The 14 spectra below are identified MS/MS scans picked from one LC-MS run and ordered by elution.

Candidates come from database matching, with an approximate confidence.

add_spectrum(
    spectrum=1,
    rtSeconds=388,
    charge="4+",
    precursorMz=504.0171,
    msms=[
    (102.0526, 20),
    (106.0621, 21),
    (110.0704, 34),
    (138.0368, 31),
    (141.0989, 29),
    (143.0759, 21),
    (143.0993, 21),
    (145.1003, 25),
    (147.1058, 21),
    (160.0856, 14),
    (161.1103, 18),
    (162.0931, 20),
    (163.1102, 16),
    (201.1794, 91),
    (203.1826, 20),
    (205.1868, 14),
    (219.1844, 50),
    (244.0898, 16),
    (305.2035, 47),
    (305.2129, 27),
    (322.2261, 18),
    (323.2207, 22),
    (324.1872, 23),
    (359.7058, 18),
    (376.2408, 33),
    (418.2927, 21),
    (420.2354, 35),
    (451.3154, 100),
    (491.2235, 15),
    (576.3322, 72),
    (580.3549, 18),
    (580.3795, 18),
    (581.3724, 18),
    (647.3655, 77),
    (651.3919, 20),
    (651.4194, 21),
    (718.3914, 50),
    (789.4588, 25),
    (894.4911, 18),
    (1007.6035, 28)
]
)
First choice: [+304.2054]-AEAAAAADGSGGEAEK[+304.2054] - very likely
Calculated monoisotopic mass: 2012.0272 Da
Matched intensity: 36%
Fragment matches: y1 = 451.3154, b4 = 647.3655, b3 = 576.3322, b5 = 718.3914, b1 = 376.2408, whole tag = 305.2129, y3 = 651.3919, y6 = 894.4911, y2 = 580.3549, int(ADG) = 244.0898

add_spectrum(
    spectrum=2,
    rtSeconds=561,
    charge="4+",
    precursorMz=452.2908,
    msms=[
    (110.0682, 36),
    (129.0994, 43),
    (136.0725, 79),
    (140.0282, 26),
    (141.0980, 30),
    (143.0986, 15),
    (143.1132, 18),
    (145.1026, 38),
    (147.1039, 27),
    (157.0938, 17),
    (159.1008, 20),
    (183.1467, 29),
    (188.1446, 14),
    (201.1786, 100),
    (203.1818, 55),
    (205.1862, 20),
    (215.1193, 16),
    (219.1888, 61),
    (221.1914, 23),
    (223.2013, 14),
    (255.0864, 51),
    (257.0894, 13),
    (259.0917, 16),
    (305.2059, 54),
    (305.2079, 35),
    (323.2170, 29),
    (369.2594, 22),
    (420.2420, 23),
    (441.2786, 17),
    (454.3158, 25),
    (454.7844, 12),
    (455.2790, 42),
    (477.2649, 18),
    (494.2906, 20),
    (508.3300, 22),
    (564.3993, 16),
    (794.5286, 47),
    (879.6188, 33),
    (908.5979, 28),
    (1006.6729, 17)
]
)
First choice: [+304.2054]-K[+304.2054]GIVYEGK[+304.2054] - very likely
Calculated monoisotopic mass: 1805.1179 Da
Matched intensity: 23%
Fragment matches: Y immonium = 136.0725, b2 = 794.5286, whole tag = 305.2079, a3 = 879.6188, b3²⁺ = 454.3158, y2 = 508.3300, b1²⁺ = 369.2594, b4 = 1006.6729

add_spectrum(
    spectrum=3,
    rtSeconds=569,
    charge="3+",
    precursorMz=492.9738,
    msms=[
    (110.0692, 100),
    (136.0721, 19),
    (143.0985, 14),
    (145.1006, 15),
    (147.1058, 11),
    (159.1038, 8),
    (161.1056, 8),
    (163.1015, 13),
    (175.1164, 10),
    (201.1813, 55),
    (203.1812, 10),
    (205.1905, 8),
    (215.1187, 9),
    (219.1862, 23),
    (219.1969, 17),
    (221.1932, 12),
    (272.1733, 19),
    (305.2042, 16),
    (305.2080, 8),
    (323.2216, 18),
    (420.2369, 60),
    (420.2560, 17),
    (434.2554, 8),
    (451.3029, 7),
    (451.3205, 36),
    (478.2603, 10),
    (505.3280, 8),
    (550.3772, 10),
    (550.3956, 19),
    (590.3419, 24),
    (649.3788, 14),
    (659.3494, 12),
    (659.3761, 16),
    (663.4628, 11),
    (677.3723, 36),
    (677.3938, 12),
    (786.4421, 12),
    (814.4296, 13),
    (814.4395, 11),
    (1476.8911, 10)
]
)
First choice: [+304.2054]-DIGSHLVK[+304.2054] - near certain
Calculated monoisotopic mass: 1475.8921 Da
Matched intensity: 48%
Fragment matches: H immonium = 110.0692, b1 = 420.2369, y1 = 451.3205, b4 = 677.3723, b3 = 590.3419, y2 = 550.3956, b4-H2O = 659.3761, a4 = 649.3788, a5 = 786.4421, y3 = 663.4628, b5 = 814.4395, prec = 1476.8911, a2 = 505.3280

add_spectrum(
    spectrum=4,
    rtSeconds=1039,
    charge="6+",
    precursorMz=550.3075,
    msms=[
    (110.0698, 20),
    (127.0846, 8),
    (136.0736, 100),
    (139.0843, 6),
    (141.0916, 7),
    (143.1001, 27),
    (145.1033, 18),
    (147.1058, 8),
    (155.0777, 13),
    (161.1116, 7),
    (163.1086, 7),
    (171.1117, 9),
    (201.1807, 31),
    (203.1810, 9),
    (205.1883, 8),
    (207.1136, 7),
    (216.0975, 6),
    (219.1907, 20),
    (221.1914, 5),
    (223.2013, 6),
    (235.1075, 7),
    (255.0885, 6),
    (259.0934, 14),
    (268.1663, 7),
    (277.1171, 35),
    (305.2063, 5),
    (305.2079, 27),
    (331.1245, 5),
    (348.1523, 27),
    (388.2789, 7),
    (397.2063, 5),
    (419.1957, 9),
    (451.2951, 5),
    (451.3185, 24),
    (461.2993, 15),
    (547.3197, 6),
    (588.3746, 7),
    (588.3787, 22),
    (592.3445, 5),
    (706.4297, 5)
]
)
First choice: [+42.0106]-AYAAMK[+304.2054]PTK[+304.2054]PGLEESQDQIHK[+304.2054] - very likely
Calculated monoisotopic mass: 3295.8003 Da
Matched intensity: 53%
Fragment matches: Y immonium = 136.0736, b2 = 277.1171, b3 = 348.1523, y1 = 451.3185, y2 = 588.3787, H immonium = 110.0698, int(EE) = 259.0934, b4 = 419.1957, int(GL) = 171.1117, int(YA) = 235.1075, int(PGL) = 268.1663, int(YA-CO) = 207.1136, int(SQ) = 216.0975, int(PGLE) = 397.2063, int(SQD) = 331.1245

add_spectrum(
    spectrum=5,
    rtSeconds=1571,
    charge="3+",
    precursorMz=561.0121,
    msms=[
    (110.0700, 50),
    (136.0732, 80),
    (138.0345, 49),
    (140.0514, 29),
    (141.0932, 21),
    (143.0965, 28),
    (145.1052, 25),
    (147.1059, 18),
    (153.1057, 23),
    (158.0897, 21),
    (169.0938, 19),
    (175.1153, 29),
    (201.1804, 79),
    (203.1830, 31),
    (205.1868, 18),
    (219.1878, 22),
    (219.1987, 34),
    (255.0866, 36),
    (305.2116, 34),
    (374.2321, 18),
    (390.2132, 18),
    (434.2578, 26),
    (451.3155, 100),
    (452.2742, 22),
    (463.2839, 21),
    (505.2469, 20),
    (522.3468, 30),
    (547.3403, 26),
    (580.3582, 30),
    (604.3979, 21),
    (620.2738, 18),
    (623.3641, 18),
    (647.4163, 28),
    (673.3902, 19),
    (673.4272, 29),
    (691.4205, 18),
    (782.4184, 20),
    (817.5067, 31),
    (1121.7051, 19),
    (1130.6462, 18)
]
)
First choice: [+304.2054]-ELVTGELIAK[+304.2054] - very likely
Calculated monoisotopic mass: 1680.0283 Da
Matched intensity: 18%
Fragment matches: y1 = 451.3155, whole tag = 305.2116, y2 = 522.3468, b1 = 434.2578, b2 = 547.3403

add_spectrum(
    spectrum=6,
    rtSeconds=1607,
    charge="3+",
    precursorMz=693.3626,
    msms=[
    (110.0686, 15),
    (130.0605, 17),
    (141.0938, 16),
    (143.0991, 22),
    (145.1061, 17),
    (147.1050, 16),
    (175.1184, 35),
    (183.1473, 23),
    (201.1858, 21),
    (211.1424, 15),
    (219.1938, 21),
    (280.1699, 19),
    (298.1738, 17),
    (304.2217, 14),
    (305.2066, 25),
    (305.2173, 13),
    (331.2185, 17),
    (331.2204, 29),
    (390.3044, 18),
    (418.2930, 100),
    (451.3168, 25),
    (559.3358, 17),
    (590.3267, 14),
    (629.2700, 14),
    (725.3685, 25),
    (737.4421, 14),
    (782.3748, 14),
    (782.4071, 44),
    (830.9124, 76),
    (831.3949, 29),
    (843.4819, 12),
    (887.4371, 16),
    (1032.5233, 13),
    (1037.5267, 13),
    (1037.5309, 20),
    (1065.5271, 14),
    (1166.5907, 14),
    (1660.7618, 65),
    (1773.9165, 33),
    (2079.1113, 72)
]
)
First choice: [+304.2054]-IPLSESDMQVDLDRR - very likely
Calculated monoisotopic mass: 2077.0781 Da
Matched intensity: 33%
Fragment matches: b1 = 418.2930, y14²⁺ = 830.9124, y1 = 175.1184, y2 = 331.2204, y4²⁺ = 280.1699, a1 = 390.3044, y4 = 559.3358, int(PLS) = 298.1738, y13²⁺ = 782.3748, y8 = 1032.5233

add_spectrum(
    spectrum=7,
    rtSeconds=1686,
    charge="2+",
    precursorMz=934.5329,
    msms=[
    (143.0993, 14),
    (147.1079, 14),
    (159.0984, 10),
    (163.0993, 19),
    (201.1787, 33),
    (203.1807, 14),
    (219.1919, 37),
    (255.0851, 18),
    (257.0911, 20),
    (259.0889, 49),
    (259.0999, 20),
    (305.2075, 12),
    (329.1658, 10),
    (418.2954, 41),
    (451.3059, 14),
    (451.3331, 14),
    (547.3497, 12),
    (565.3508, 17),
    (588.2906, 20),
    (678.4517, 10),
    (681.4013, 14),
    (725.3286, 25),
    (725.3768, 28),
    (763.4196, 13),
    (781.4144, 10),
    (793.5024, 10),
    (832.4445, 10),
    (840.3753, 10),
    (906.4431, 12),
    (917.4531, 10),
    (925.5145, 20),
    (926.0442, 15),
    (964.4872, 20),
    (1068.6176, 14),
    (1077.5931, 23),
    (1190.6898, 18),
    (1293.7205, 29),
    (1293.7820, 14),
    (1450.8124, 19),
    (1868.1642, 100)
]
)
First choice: [+304.2054]-LETDSNILLNK[+304.2054] - near certain
Calculated monoisotopic mass: 1867.0876 Da
Matched intensity: 22%
Fragment matches: b1 = 418.2954, b7 = 1077.5931, b6 = 964.4872, y10 = 1450.8124, y2 = 565.3508, prec-NH3²⁺ = 926.0442, b4 = 763.4196, b2 = 547.3497, b5-H2O = 832.4445, y3 = 678.4517

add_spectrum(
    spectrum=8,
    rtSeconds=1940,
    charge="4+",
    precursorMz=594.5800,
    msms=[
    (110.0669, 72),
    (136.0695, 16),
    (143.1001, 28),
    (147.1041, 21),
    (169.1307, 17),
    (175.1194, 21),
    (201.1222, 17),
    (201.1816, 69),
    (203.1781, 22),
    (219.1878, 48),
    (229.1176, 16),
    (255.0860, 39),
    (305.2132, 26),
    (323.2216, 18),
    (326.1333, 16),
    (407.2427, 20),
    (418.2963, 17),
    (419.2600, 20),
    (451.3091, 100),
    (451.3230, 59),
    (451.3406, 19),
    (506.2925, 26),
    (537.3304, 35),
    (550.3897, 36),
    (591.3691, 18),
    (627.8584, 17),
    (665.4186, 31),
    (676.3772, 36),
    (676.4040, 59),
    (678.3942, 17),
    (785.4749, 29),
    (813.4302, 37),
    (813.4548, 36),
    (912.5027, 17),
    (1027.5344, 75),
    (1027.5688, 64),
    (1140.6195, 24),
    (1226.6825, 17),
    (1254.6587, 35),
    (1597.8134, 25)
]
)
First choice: [+304.2054]-NSLGHVDLNIDDLDVK[+304.2054] - near certain
Calculated monoisotopic mass: 2374.2954 Da
Matched intensity: 40%
Fragment matches: b7 = 1027.5344, y1 = 451.3230, b4 = 676.4040, b5 = 813.4548, y2 = 550.3897, b9 = 1254.6587, y3 = 665.4186, b2 = 506.2925, whole tag = 305.2132, b12 = 1597.8134, b8 = 1140.6195, b1 = 419.2600, int(LGHV) = 407.2427, a3 = 591.3691, a9 = 1226.6825, b6 = 912.5027

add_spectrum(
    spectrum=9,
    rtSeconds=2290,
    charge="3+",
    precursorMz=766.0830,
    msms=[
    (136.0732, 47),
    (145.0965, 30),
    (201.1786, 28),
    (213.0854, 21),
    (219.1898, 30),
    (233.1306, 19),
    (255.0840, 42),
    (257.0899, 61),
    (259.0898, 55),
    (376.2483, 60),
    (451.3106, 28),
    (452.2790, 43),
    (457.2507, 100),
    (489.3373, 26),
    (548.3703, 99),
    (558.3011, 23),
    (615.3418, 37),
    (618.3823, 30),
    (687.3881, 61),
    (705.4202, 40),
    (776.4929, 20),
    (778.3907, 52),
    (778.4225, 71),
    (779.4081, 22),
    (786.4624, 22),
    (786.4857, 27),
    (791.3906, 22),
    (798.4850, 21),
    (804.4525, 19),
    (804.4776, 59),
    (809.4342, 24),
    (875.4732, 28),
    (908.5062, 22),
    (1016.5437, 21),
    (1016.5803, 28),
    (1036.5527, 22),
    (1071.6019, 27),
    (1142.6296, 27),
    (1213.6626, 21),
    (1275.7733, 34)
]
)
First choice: [+304.2054]-FYYPPVAAVSVSYPK[+304.2054] - near certain
Calculated monoisotopic mass: 2295.2765 Da
Matched intensity: 37%
Fragment matches: int(YPPV) = 457.2507, y2 = 548.3703, b3 = 778.4225, Y immonium = 136.0732, b1 = 452.2790, b2 = 615.3418, y1 = 451.3106, b4 = 875.4732, b6 = 1071.6019, b7 = 1142.6296, b8 = 1213.6626, y4 = 798.4850

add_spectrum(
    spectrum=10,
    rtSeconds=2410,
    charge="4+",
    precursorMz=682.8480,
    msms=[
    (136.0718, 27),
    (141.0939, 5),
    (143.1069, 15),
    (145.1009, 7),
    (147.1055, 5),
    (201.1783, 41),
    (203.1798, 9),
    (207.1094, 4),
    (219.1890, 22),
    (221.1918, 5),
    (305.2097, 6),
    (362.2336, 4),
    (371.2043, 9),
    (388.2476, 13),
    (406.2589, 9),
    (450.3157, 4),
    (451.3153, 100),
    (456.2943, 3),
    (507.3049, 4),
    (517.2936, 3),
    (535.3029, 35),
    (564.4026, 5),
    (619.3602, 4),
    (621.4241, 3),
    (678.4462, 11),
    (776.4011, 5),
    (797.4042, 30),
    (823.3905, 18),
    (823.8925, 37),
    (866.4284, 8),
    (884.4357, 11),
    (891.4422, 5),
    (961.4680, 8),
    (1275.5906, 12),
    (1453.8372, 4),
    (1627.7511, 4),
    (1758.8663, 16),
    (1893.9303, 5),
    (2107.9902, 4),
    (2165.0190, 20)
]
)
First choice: [+304.2054]-TEFDSFEDVRDLYEGGIK[+304.2054] - near certain
Calculated monoisotopic mass: 2727.3853 Da
Matched intensity: 58%
Fragment matches: y1 = 451.3153, b2 = 535.3029, b4 = 797.4042, b16 = 2165.0190, b11²⁺ = 823.3905, b12 = 1758.8663, b8 = 1275.5906, b5 = 884.4357, y4 = 678.4462, b1 = 406.2589, int(DVR) = 371.2043, b5-H2O = 866.4284, b13²⁺ = 961.4680, y2 = 564.4026, b15 = 2107.9902, y10 = 1453.8372, b11-H2O = 1627.7511, a2 = 507.3049, y3 = 621.4241, b2-H2O = 517.2936

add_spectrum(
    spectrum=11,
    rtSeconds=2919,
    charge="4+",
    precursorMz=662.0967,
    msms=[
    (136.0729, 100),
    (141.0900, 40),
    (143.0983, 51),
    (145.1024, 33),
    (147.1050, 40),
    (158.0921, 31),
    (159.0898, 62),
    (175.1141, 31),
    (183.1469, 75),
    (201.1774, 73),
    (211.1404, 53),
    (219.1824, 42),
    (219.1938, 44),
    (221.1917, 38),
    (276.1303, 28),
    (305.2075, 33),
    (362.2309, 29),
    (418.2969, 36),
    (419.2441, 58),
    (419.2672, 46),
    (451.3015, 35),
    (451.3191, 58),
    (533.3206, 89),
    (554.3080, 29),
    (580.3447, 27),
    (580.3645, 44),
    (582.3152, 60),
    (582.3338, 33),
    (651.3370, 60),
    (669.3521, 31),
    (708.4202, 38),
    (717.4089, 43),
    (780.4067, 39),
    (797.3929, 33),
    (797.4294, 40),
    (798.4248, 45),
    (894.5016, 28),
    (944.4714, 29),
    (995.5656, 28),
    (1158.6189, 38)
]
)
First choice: [+304.2054]-NYSQFVSFPIYTWQEK[+304.2054] - near certain
Calculated monoisotopic mass: 2644.3787 Da
Matched intensity: 33%
Fragment matches: Y immonium = 136.0729, W immonium = 159.0898, b3-H2O = 651.3370, b2 = 582.3152, y1 = 451.3191, y2 = 580.3645, y3 = 708.4202, y6 = 1158.6189, b3 = 669.3521, b5 = 944.4714, y5 = 995.5656, y4 = 894.5016

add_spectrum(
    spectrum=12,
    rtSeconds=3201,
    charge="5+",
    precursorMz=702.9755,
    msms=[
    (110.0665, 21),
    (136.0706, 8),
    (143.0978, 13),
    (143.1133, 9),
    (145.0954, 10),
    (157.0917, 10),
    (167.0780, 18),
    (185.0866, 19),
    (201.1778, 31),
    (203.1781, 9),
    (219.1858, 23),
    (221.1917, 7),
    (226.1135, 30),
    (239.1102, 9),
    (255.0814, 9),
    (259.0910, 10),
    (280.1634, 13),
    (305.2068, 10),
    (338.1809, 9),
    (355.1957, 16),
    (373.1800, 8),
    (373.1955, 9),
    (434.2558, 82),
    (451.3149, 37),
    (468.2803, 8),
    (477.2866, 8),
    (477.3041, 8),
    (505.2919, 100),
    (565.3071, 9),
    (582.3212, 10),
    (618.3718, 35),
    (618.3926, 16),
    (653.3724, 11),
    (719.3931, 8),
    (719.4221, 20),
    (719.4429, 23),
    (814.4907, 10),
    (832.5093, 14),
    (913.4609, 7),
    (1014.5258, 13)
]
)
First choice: [+304.2054]-EALTLPSIGINPQFINFTHVTMESDK[+304.2054] - very likely
Calculated monoisotopic mass: 3509.8690 Da
Matched intensity: 51%
Fragment matches: b2 = 505.2919, b1 = 434.2558, y1 = 451.3149, b3 = 618.3718, b4 = 719.4221, int(PSIG) = 355.1957, b5 = 832.5093, y3 = 653.3724, b5-H2O = 814.4907, int(PSIGIN) = 582.3212, int(THV) = 338.1809, a2 = 477.3041, int(PSIGI) = 468.2803, y5 = 913.4609

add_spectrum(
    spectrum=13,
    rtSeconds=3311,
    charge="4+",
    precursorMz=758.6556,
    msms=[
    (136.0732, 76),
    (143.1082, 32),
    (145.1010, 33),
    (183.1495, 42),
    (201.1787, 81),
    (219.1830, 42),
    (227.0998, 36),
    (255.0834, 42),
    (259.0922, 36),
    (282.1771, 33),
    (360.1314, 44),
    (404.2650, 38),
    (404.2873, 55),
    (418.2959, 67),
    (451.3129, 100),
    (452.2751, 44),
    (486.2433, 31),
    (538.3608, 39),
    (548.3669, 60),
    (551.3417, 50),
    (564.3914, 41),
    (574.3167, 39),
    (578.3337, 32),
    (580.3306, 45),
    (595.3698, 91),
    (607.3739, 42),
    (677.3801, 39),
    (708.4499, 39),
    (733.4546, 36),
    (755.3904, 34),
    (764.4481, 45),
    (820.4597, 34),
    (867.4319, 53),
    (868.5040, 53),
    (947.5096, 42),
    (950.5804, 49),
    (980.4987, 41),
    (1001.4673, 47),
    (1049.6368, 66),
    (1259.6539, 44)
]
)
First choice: [+304.2054]-FVM[+15.9949]GLFENPLADQSLVNQLGSK[+304.2054] - very likely
Calculated monoisotopic mass: 3030.6310 Da
Matched intensity: 31%
Fragment matches: y1 = 451.3129, y3 = 595.3698, y7 = 1049.6368, b5 = 868.5040, b2 = 551.3417, b1 = 452.2751, y2 = 538.3608, y4 = 708.4499, b4 = 755.3904, int(PLA) = 282.1771, y3-NH3 = 578.3337

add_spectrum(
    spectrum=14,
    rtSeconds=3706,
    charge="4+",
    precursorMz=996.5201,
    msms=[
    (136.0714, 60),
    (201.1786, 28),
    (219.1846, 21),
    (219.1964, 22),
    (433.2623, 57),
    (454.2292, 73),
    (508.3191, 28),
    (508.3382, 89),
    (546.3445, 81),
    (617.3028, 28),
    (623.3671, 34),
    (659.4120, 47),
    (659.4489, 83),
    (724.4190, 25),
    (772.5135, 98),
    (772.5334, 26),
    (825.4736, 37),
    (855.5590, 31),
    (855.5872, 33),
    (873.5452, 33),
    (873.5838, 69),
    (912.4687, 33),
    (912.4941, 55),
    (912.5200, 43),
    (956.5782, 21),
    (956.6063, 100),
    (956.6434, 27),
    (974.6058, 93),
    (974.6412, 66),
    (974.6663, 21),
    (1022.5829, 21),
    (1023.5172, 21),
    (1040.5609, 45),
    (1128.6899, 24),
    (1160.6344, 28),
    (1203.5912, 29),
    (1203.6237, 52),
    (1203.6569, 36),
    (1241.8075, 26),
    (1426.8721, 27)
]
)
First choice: [+304.2054]-QLLLTTPGLGEYISGSILFEETLYQSTTDGK[+304.2054] - very likely
Calculated monoisotopic mass: 3982.1288 Da
Matched intensity: 57%
Fragment matches: b6-H2O = 956.6063, b4 = 772.5135, b6 = 974.6058, y2 = 508.3382, b3 = 659.4489, b2 = 546.3445, int(PGLGE) = 454.2292, b5 = 873.5838, y6 = 912.4941, y8 = 1203.6237, y7 = 1040.5609, y5 = 825.4736, y3 = 623.3671, b5-H2O = 855.5590, y4 = 724.4190, b8 = 1128.6899, y7-NH3 = 1023.5172

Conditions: Taxonomy: Arachis hypogaea. The sample: run type: fraction series; material: shell; extract: high-pH reversed-phase peptide fraction; itraq channels: mixed treatment conditions. Digestion: trypsin. Acquisition instrument: TripleTOF 5600.